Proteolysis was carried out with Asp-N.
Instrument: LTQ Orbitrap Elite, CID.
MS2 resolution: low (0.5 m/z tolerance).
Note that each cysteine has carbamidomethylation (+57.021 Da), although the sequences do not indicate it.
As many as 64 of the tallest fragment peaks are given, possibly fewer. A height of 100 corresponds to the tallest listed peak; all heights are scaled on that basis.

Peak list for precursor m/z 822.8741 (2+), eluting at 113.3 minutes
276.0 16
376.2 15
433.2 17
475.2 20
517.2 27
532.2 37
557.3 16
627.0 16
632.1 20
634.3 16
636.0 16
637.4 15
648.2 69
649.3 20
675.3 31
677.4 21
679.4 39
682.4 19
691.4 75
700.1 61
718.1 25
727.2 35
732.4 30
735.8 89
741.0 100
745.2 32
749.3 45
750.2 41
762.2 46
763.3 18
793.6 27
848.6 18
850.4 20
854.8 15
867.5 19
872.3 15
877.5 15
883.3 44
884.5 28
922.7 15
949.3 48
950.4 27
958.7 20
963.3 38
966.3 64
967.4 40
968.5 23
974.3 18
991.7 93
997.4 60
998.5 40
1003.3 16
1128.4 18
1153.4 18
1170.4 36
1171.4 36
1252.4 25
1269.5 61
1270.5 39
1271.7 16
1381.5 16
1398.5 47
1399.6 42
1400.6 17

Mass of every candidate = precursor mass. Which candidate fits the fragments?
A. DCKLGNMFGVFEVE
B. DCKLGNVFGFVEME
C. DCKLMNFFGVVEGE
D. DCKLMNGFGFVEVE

Option: D; peptide: DCKLMNGFGFVEVE. Number of matched b and y ions: 10 for A, 5 for B, 11 for C and 16 for D.

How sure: 99%
Marked peaks: y4 = 475.2, y6 = 679.4, y8 = 883.3, y9 = 997.4, y10 = 1128.4, b2 = 276.0, b4 = 517.2, b5 = 648.2, b6 = 762.2, b8 = 966.3, b10 = 1170.4, b11 = 1269.5, b12 = 1398.5, b13^2+ = 749.3, b6-17 = 745.2, b8-17 = 949.3, b10-17 = 1153.4, b11-17 = 1252.4, b12-17 = 1381.5, y3 or a3 = 376.2, b5 13C = 649.3, b6 13C = 763.3, y8 13C = 884.5, b8-17 13C = 950.4, b8 13C = 967.4, y9 13C = 998.5, b11 13C = 1270.5, b12 13C = 1399.6